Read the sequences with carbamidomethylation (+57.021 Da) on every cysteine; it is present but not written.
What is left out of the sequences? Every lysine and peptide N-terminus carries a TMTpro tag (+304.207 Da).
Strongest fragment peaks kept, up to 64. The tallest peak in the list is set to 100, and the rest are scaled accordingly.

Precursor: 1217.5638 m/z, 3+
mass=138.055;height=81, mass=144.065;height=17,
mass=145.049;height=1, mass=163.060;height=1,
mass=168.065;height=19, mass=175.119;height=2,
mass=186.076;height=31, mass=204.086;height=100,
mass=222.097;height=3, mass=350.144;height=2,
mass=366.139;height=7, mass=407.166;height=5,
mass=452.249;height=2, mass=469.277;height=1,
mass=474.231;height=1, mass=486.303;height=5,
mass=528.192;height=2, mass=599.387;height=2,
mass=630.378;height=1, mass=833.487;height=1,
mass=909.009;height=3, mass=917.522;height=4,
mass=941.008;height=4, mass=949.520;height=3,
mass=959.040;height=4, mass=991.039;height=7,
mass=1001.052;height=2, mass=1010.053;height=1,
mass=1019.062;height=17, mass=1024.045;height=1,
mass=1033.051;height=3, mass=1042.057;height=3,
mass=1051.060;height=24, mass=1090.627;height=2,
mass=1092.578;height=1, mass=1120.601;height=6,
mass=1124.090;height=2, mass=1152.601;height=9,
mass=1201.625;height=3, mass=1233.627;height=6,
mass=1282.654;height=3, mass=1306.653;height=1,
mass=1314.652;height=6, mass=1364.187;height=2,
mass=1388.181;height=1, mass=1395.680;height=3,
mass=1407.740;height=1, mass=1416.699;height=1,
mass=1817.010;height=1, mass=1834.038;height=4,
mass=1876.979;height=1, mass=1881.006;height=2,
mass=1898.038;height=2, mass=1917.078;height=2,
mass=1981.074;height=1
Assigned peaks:
ox HexNAc fragment: 138.055
ox HexNAc fragment: 144.065
ox HexNAc-2H2O: 168.065
y1: 175.119
ox HexNAc-H2O: 186.076
ox HexNAc: 204.086
ox HexHexNAc: 366.139
b1: 452.249
y4-NH3: 469.277
y4: 486.303
ox Hex2HexNAc: 528.192
y5: 599.387
b3-CH4SO: 630.378
y7: 833.487
Y0++: 949.520
Y1++: 1051.060
y10: 1090.627
Y1+Fuc++: 1124.090
Y3++: 1233.627
Y4++: 1314.652
Y5++: 1395.680
Y0: 1898.038
Potential peptides:
1. M[Oxidation]IENGSLSFLPTLR plus an N-glycan near 1753 Da; its composition is open (confidence 90%)
Neutral mass: 3649.670 Da

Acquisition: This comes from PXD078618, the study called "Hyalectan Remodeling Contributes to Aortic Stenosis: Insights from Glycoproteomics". Biological source: Homo sapiens. Conditions of this sample: material: aortic valve leaflet; extract: guanidine HCl extract, glycopeptide enriched (HILIC-Z); multiplexed groups: control valve, noncalcified and calcified regions of diseased valve, pooled reference. The digestion used trypsin. Acquisition: HCD on Orbitrap Ascend.